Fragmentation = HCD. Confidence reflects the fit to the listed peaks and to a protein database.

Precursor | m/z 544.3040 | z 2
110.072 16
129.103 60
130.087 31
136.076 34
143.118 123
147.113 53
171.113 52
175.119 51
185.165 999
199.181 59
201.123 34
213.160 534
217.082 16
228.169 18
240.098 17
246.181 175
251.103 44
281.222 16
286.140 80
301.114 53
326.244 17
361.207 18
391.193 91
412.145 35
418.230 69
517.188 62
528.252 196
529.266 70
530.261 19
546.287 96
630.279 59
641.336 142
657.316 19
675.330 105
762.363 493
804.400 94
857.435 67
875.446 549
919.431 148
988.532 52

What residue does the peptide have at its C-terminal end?
Lysine (K).

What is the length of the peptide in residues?
10 amino acid residues.

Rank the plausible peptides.
  VLLSEQGDVK: 99%

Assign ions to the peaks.
147.113 y1; 246.181 y2; 361.207 y3; 418.230 y4; 546.287 y5; 675.330 y6; 762.363 y7; 875.446 y8; 988.532 y9; 213.160 b2; 326.244 b3; 129.103 y1-H2O; 130.087 y1-NH3; 228.169 y2-H2O; 529.266 y5-NH3; 657.316 y6-H2O; 857.435 y8-H2O; 185.165 a2; 201.123 int. LS; 217.082 int. SE; 301.114 int. QGD
Likely also present: GLDYLHSER/2 at m/z 545.27, with 171.113 b2; 175.119 y1; 286.140 b3; 391.193 y3; 528.252 y4; 641.336 y5; 804.400 y6; 919.431 y7